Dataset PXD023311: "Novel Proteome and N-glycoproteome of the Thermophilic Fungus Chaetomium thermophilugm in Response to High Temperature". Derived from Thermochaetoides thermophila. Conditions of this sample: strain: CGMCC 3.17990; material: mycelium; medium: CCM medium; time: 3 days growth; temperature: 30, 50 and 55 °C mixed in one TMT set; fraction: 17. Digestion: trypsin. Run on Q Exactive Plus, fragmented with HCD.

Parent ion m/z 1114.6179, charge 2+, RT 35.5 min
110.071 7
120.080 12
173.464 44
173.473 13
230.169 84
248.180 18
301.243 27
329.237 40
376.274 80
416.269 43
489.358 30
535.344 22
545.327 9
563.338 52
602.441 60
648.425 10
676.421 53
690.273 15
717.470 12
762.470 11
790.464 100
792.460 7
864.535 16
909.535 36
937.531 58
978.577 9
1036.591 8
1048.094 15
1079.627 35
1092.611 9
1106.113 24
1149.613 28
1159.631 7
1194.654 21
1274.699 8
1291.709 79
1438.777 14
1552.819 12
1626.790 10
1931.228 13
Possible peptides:
#1 (+229.16)-VSFLNFPN(+0.98)TNFDLLK(+229.16) | almost certain, 99%
Modified residues: a TMT 6/10/11-plex tag on the N-terminus, deamidation on N8 and a TMT 6/10/11-plex tag on K15 | Formula: C100[13C]8H164N20[15N]2O28 | Precursor error: -3.7 ppm | Explained intensity: 87% | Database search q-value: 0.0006 | Residues the ladder does not order: none
Assigned peaks:
110.071 7 unknown
120.080 12 F immonium
173.464 44 unknown
173.473 13 unknown
230.169 84 cleaved tag
248.180 18 unknown
301.243 27 a1
329.237 40 b1
376.274 80 y1
416.269 43 b2
489.358 30 y2
535.344 22 a3
545.327 9 b3-H2O
563.338 52 b3
602.441 60 y3
648.425 10 a4
676.421 53 b4
690.273 15 int PN(+0.98)TNFD
717.470 12 y4
762.470 11 a5
790.464 100 b5
792.460 7 unknown
864.535 16 y5
909.535 36 a6
937.531 58 b6
978.577 9 y6
1036.591 8 unknown
1048.094 15 unknown
1079.627 35 y7
1092.611 9 unknown
1106.113 24 prec-NH3²⁺
1149.613 28 b8
1159.631 7 unknown
1194.654 21 y8
1274.699 8 unknown
1291.709 79 y9
1438.777 14 y10
1552.819 12 y11
1626.790 10 b12
1931.228 13 unknown